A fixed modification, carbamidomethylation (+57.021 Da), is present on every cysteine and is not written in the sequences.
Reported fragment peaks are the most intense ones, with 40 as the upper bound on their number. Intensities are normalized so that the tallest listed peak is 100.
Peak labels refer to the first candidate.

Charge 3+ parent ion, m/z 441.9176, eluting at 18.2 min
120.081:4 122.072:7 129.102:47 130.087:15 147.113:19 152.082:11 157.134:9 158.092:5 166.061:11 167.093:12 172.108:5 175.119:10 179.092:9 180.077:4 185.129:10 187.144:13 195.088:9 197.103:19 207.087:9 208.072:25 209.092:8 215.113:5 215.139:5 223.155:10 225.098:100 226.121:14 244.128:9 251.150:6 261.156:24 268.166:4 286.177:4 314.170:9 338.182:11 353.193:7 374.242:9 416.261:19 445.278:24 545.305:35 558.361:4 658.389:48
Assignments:
147.113  y1
261.156  y2
374.242  y3
445.278  y4
558.361  y5
225.098  b2
353.193  b3
129.102  y1-H2O
130.087  y1-NH3
244.128  y2-NH3
207.087  b2-H2O
197.103  a2
268.166  int(ATI-H2O)
286.177  int(ATI)
Peptide candidates: {"SHKPGSATIALNK": "99%"}
Mods: none; Molecular formula: C57H98N18O18; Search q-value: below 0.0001; Neutral mass: 1322.731 Da; Residues whose order the peaks leave open: S1-H2, P4-T8

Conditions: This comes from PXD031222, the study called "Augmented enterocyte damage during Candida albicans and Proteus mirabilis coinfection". The study covers Candida albicans and Proteus mirabilis HI4320. The sample: strain: HI4320; medium: KBM cell culture medium; treatment: none (unconditioned medium); time: 5 h. Proteolysis was carried out with trypsin. For these measurements the instrument was Q Exactive HF.